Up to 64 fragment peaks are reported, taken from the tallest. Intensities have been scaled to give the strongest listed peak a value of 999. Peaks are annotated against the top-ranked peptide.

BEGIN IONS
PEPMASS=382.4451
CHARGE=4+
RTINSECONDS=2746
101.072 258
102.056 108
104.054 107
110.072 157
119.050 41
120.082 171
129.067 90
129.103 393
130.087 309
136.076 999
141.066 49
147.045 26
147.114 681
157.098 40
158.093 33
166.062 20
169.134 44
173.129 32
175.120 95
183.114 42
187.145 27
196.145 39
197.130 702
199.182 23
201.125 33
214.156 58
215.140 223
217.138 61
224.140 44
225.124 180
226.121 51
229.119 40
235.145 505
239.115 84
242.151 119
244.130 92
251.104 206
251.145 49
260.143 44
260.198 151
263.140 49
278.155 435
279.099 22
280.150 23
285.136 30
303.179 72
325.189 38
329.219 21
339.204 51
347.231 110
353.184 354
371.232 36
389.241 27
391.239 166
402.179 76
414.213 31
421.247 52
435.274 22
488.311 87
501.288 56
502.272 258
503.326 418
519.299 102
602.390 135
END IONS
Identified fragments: 136.08 [immonium Y] | 101.07 [immonium Q] | 120.08 [immonium F] | 110.07 [immonium H] | 102.06 [immonium E] | 175.12 [y1] | 239.12 [b2] | 402.18 [b3] | 303.18 [y3] | 158.09 [y1-NH3] | 414.21 [y4-H2O]
Ranking: {"THYPAFHQLEGAR": "90%"}
Modifications: none | Monoisotopic mass: 1525.7426 Da | Precursor error: +5.7 ppm | Intensity explained: 23% | Protein: Phenylalanine--tRNA ligase, mitochondrial (MSF1, Q5AD28) | Protein positions: 155-167 | Taxon: Candida albicans | Residues the ladder does not order: T1-H2, P4-E10, G11-A12

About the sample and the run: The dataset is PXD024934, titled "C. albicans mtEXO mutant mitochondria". The material is from Candida albicans. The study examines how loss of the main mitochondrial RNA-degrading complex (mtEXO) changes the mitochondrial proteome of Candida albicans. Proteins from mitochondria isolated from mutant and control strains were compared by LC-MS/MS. The sample: material: isolated mitochondria; extract: FASP trypsin digest. Digest: trypsin. The peptide ions were fragmented by HCD; the mass spectrometer was LTQ Orbitrap Elite.